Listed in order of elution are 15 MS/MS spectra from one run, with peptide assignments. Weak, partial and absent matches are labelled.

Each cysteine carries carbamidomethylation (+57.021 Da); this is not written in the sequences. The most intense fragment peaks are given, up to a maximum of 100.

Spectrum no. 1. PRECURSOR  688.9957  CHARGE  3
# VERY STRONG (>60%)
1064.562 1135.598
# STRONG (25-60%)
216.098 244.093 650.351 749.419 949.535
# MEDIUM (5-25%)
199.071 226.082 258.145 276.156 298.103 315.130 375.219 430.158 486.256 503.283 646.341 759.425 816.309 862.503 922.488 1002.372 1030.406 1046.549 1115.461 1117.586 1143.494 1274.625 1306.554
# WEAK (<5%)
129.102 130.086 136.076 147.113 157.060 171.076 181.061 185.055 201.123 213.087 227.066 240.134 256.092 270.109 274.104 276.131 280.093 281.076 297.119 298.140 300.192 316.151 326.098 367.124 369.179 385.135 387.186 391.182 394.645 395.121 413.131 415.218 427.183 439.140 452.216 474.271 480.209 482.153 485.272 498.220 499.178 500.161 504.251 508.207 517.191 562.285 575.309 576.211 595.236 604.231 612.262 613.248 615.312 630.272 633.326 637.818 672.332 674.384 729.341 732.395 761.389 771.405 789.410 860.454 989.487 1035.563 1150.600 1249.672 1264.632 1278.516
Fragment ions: 129.102 = y1-H2O, 130.086 = y1-NH3, 136.076 = imm. Y, 147.113 = y1, 258.145 = y2-H2O, 276.156 = y2, 391.182 = y3, 486.256 = y4-H2O, 575.309 = y5, 604.231 = b5, 646.341 = y6, 759.425 = y7, 816.309 = b7, 922.488 = y8, 1030.406 = b9, 1143.494 = b10, 1150.600 = y10, 1249.672 = y11, 1306.554 = b11
Putative peptide: M[+15.9949]HE[-18.0106]AHPDVDIYIAALDEK, very weak; else M[+15.9949]HEAHPD[-18.0106]VDIYIAALDEK, very weak
These differ only in where the modification sits.

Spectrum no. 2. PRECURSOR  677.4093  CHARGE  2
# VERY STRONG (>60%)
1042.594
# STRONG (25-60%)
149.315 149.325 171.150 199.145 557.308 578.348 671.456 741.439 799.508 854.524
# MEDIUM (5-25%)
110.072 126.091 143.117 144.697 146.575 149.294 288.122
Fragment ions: 171.150 = a2, 199.145 = b2, 578.348 = y10++, 1042.594 = y9
Putative peptide: VVLDTQKVLPNK, weak

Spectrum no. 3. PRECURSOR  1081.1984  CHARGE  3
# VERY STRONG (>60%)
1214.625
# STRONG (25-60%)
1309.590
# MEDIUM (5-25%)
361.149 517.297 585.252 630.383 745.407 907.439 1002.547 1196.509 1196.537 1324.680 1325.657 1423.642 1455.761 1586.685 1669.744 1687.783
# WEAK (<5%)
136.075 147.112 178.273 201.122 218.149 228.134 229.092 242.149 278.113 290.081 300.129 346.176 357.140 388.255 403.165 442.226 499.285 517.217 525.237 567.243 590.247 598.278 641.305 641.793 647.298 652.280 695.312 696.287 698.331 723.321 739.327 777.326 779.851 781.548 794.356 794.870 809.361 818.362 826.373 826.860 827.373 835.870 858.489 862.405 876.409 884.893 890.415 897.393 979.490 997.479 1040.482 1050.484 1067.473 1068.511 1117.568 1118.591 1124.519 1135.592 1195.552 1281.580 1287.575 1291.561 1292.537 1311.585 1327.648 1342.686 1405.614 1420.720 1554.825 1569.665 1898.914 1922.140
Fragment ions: 136.075 = imm. Y, 147.112 = y1, 201.122 = y2-NH3, 218.149 = y2, 228.134 = internal-LN, 229.092 = b2, 242.149 = internal-LQ, 278.113 = internal-NY, 290.081 = internal-CE, 300.129 = b3, 357.140 = internal-PDGS, 388.255 = y3, 403.165 = internal-LCE, 499.285 = y4-H2O, 517.297 = y4, 525.237 = b11-H2O++, 585.252 = internal-PDGSID, 590.247 = b12-NH3++, 630.383 = y5, 652.280 = b7, 723.321 = b8, 745.407 = y6, 777.326 = b9-NH3, 794.356 = b9, 835.870 = b16-NH3++, 858.489 = y7, 884.893 = b17-H2O++, 890.415 = b10-NH3, 907.439 = b10, 1002.547 = y9, 1067.473 = b11, 1117.568 = y10, 1196.509 = b12, 1214.625 = y11, 1309.590 = b13, 1324.680 = y12-H2O, 1325.657 = y12-NH3, 1342.686 = y12, 1405.614 = b14-H2O, 1423.642 = b14, 1455.761 = y13, 1554.825 = y14, 1569.665 = b15-NH3, 1586.685 = b15, 1669.744 = b16-H2O
Putative peptide: NNAGTGHAALCELNYTVLQPDGSIDIEK[+42.0106]AK, strong
Chemical formula: C138H221N39O49S; Precursor error: +0.4 ppm; Intensity explained: 77%; Protein match: Probable malate:quinone oxidoreductase 2 (mqo2, P65424); Residues whose order the peaks leave open: G4-H7, G22-S23

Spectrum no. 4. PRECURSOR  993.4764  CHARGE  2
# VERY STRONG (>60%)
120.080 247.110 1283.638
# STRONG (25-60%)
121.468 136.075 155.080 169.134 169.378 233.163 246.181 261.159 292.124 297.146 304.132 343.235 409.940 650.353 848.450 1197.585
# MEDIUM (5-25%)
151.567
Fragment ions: 120.080 = imm. F, 155.080 = internal-GP, 233.163 = a2, 247.110 = y2, 261.159 = b2, 304.132 = y3, 1283.638 = b12
Putative peptide: LFADELEGAHTVVWNGPM, weak

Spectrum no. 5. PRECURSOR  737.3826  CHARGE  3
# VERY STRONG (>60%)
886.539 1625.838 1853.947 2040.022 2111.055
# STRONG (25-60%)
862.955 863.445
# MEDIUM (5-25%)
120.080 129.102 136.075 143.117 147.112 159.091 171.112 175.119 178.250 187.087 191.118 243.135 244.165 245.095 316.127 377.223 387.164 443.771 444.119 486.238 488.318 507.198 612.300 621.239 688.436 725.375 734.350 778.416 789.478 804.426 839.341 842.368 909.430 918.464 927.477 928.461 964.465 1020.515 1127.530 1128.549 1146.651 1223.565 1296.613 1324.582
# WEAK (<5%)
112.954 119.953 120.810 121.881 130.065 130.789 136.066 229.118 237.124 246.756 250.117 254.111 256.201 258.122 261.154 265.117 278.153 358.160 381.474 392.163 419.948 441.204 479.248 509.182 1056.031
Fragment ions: 143.117 = a2, 159.091 = imm. W, 171.112 = b2, 175.119 = y1, 229.118 = internal-EV, 258.122 = internal-AW, 265.117 = internal-LE[+21.9819], 316.127 = internal-WE, 387.164 = internal-AWE, 443.771 = y8++, 486.238 = b4, 488.318 = y4, 688.436 = y6, 789.478 = y7, 804.426 = y15-H2O++, 862.955 = y16++, 886.539 = y8, 918.464 = y17-H2O++, 927.477 = y17++, 1020.515 = y18++, 1056.031 = y19++, 1223.565 = b11, 1625.838 = y15, 1853.947 = y17, 2040.022 = y18, 2111.055 = y19
Putative peptide: VAWEVALESESTPTSLVLTR with a sodium ion in place of a proton (+21.982 Da) (unlocalised), strong
Protein match: Transketolase (tkt, P66962)

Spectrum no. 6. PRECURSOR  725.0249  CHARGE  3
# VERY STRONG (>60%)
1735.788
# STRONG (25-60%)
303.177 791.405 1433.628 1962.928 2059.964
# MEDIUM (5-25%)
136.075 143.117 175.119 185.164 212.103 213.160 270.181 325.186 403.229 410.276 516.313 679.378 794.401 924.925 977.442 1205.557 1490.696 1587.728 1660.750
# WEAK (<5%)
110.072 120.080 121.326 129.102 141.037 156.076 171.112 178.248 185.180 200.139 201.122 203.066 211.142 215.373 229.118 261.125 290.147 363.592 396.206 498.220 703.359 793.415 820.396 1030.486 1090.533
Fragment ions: 136.075 = imm. Y, 175.119 = y1, 201.122 = internal-ID-CO, 211.142 = b2, 212.103 = internal-PN, 229.118 = internal-ID, 261.125 = internal-PY, 303.177 = y2, 325.186 = b3, 396.206 = y6++, 791.405 = y6, 1030.486 = y17++, 1735.788 = y14, 1962.928 = y16, 2059.964 = y17
Putative peptide: LPNLPYAYDALEPYIDQR with a sodium ion in place of a proton (+21.982 Da); the site is not settled, weak

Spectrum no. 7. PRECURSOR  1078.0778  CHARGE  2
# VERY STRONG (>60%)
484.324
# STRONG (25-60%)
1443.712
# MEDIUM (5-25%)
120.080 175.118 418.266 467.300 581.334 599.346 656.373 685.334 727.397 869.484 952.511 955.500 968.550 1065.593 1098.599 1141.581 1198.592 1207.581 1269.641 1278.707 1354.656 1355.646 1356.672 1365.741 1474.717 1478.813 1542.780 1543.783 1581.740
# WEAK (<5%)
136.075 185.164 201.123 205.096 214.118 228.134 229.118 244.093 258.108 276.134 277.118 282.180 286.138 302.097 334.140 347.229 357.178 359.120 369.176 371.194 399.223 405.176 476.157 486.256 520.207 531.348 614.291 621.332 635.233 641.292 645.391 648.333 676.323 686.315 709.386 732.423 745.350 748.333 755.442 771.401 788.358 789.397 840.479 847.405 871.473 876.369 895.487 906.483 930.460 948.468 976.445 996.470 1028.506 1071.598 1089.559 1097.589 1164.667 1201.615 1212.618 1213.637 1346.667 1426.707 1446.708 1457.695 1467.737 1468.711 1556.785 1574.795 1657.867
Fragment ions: 120.080 = imm. F, 136.075 = imm. Y, 347.229 = y3, 418.266 = y4, 531.348 = y5, 645.391 = y6, 648.333 = a6, 676.323 = b6, 732.423 = y7, 771.401 = b7-H2O, 895.487 = y8, 952.511 = y9, 1065.593 = y10, 1089.559 = b10, 1164.667 = y11, 1278.707 = y12, 1365.741 = y13, 1478.813 = y14
Putative peptide: GTFQELLSNVIGYSNIASLK as its M+1 isotope, very strong
Chemical formula: C97H156N24O31; Intensity explained: 19%; Residues whose order the peaks leave open: G1-L6, S18-K20

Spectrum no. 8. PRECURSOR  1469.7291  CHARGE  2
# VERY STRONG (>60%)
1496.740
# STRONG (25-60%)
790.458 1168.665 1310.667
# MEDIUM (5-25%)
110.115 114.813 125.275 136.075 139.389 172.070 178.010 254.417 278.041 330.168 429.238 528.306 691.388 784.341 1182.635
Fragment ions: 136.075 = imm. Y, 330.168 = internal-SEI, 429.238 = internal-VSEI, 528.306 = b5, 691.388 = y6, 790.458 = y7, 1310.667 = y11, 1496.740 = y13
Putative peptide: VVSEIVNPNDFEVADEYLDVFQIGAR, weak

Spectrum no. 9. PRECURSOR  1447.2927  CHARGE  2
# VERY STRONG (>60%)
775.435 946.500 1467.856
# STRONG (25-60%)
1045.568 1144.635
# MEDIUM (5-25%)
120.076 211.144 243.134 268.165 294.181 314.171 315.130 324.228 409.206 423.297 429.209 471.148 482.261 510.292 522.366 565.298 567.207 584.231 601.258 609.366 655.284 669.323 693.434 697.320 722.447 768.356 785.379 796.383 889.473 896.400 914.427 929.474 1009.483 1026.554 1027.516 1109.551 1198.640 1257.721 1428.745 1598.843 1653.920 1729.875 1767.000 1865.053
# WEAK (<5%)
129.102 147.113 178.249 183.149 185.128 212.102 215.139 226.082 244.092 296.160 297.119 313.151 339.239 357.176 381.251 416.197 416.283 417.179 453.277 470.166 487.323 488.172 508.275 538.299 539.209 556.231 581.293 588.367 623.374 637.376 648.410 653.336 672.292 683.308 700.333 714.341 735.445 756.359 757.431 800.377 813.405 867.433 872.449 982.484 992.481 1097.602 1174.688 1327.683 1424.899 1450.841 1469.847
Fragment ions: 129.102 = y1-H2O, 147.113 = y1, 183.149 = internal-PI-CO, 185.128 = internal-IA, 211.144 = internal-PI, 212.102 = internal-NP, 215.139 = a2, 243.134 = b2, 268.165 = internal-PLG, 294.181 = y2, 296.160 = b3-H2O, 314.171 = b3, 324.228 = internal-PIL, 357.176 = internal-AIGD, 409.206 = y3, 423.297 = internal-PILV, 429.209 = internal-SNNL, 482.261 = internal-PLGVD, 508.275 = y4, 522.366 = internal-PILVV, 565.298 = y5, 581.293 = b6-H2O, 757.431 = y7-H2O, 775.435 = y7, 800.377 = b8, 872.449 = y8-NH3, 889.473 = y8, 914.427 = b9, 929.474 = y9-NH3, 946.500 = y9, 1045.568 = y10, 1109.551 = b11-NH3, 1144.635 = y11, 1257.721 = y12, 1450.841 = y14-NH3, 1467.856 = y14, 1653.920 = y16, 1767.000 = y17
Putative peptide: EIAIGDSNNLVLGEPILVVGNPLGVDFK as its M+1 isotope, very strong
Chemical formula: C131H214N32O41; Intensity explained: 63%; Protein match: Serine protease HtrA-like (SAV1023, Q99V70); Residues whose order the peaks leave open: E1-I2, I4-N8, L10-V11, G13-E14, P15-I16, P22-L23

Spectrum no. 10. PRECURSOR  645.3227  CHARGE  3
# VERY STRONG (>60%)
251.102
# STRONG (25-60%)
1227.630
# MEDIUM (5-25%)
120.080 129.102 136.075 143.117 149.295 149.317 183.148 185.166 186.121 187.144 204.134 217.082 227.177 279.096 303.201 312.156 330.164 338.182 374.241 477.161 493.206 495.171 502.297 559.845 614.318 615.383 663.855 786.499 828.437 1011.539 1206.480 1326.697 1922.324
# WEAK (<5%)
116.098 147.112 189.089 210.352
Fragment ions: 120.080 = imm. F, 129.102 = y1-H2O, 136.075 = imm. Y, 147.112 = y1, 204.134 = y2, 217.082 = internal-DT, 251.102 = a2, 279.096 = b2, 303.201 = y3, 312.156 = internal-DTL-H2O, 330.164 = internal-DTL, 374.241 = y4, 477.161 = b4-H2O, 495.171 = b4, 502.297 = y5, 614.318 = y12++, 615.383 = y6, 663.855 = y13++, 828.437 = y16++, 1206.480 = b11, 1227.630 = y12, 1326.697 = y13
Putative peptide: DYDTLVSEGFGLLQAVGK plus a sodium ion in place of a proton (+21.982 Da), site not determined, weak; else DYDTIVSEGFGLLQAVGK plus a sodium ion in place of a proton (+21.982 Da), site not determined, weak
Leucine and isoleucine cannot be told apart here.

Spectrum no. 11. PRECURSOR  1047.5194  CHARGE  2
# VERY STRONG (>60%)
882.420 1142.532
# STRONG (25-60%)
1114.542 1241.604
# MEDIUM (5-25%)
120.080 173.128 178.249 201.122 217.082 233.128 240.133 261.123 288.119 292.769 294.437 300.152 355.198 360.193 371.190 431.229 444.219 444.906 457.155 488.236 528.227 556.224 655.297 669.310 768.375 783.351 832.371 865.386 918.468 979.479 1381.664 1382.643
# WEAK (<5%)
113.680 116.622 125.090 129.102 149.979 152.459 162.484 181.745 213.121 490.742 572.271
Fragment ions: 173.128 = internal-SI-CO, 201.122 = internal-SI, 217.082 = internal-TD, 233.128 = internal-PY-CO, 261.123 = internal-PY, 288.119 = internal-TDA, 360.193 = internal-PYV, 431.229 = internal-PYVA, 457.155 = internal-PEDD, 528.227 = a5, 556.224 = b5, 655.297 = b6, 669.310 = internal-PEDDVL, 768.375 = b7, 865.386 = b8-NH3, 882.420 = b8, 979.479 = b9, 1114.542 = a10, 1142.532 = b10, 1241.604 = b11, 1381.664 = b13-H2O, 1382.643 = b13-NH3
Putative peptide: VPEDDVLNPYVASITDAIY, strong
Chemical formula: C95H144N20O33; Precursor error: +1.8 ppm; Intensity explained: 77%; Residues whose order the peaks leave open: V1-D5, A12-Y19

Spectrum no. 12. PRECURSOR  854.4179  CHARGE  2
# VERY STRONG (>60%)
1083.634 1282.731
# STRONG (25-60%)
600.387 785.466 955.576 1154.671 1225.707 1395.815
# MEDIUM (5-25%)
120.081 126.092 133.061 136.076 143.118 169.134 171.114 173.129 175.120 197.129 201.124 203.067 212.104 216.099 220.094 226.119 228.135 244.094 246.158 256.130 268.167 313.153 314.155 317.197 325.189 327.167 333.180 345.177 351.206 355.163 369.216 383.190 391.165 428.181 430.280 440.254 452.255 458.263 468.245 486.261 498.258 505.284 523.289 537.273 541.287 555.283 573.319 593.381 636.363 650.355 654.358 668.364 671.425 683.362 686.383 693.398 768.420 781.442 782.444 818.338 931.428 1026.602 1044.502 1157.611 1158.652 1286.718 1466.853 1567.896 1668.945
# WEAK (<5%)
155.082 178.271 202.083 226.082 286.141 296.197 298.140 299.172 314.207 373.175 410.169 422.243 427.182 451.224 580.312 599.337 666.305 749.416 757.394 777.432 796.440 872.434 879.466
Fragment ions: 120.081 = imm. F, 133.061 = y1, 202.083 = y2-H2O, 203.067 = y2-NH3, 216.099 = a2, 220.094 = y2, 226.082 = b2-H2O, 244.094 = b2, 333.180 = y3, 391.165 = b3, 777.432 = y7, 818.338 = b7, 931.428 = b8, 1044.502 = b9
Putative peptide: NEFPQSDILMSILSN, strong
Chemical formula: C74H118N18O26S; Precursor error: +1.6 ppm; Intensity explained: 12%; Residues whose order the peaks leave open: N1-E2, P4-D7, M10-I12

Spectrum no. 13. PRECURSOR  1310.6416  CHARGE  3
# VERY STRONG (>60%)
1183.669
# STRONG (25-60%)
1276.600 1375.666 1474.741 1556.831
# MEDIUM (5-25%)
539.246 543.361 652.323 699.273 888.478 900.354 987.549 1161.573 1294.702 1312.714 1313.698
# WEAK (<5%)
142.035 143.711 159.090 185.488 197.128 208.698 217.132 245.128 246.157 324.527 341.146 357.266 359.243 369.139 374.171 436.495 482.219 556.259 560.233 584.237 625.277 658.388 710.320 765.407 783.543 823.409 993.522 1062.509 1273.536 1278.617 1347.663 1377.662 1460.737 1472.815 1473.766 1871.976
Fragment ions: 159.090 = imm. W, 197.128 = internal-VP, 217.132 = internal-PF-CO, 245.128 = internal-PF, 246.157 = y2, 341.146 = a4, 359.243 = y3, 369.139 = b4, 374.171 = internal-PFE, 482.219 = b5, 539.246 = b6, 543.361 = y5, 652.323 = b7, 658.388 = y6, 765.407 = b8, 888.478 = y8, 987.549 = y9, 1062.509 = b10, 1161.573 = b11, 1183.669 = y11, 1276.600 = b12, 1294.702 = y12-H2O, 1312.714 = y12, 1375.666 = b13, 1474.741 = b14, 1556.831 = y14
Putative peptide: GN[-17.0265]DVLGILCHVDVVPAGDGWDSNPFEPVVTEDAIIAR, moderate

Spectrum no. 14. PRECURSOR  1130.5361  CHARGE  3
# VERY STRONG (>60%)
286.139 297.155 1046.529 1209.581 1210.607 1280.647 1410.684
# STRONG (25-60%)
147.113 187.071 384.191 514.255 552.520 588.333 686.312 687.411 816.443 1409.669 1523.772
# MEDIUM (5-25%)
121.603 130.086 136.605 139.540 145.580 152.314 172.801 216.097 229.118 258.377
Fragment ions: 130.086 = y1-NH3, 147.113 = y1, 187.071 = b2, 229.118 = internal-ID, 286.139 = b3, 297.155 = internal-PAQ, 514.255 = b5, 588.333 = y5, 687.411 = y6, 816.443 = y7, 1046.529 = y9, 1209.581 = y10, 1280.647 = y11, 1409.669 = y12, 1410.684 = y12 13C
Putative peptide: DAVIDIM[+15.9949]ADMLDYSPAQIEAYTEEVEQAIK as its M+2 isotope, weak; else DAVIDIMADM[+15.9949]LDYSPAQIEAYTEEVEQAIK as its M+2 isotope, weak
These differ only in where the modification sits.
Protein match: Aerobic glycerol-3-phosphate dehydrogenase (glpD, Q99UH2)

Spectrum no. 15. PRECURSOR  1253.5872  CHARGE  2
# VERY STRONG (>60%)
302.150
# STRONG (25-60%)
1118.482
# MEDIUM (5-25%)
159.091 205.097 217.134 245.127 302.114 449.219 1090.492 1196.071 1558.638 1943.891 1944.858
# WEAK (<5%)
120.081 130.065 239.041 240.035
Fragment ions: 120.081 = imm. F, 159.091 = imm. W, 205.097 = y1, 217.134 = internal-FP-CO, 245.127 = internal-FP, 302.150 = y2, 449.219 = y3, 1090.492 = a9, 1118.482 = b9, 1944.858 = b16
Putative peptide: IEESDMYLHPDLDTWVIFPW, strong
Chemical formula: C119H164N24O34S; Precursor error: +1.4 ppm; Intensity explained: 83%; Residues whose order the peaks leave open: I1-H9, P10-V16

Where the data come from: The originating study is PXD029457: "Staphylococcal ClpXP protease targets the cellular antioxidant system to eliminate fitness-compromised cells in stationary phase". The sample was prepared from Staphylococcus aureus. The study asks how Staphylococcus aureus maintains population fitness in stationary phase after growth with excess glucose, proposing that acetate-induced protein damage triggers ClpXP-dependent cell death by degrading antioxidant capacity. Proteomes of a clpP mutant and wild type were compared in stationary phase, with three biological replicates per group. Cleaved with trypsin. MS instrument: Orbitrap Fusion Lumos.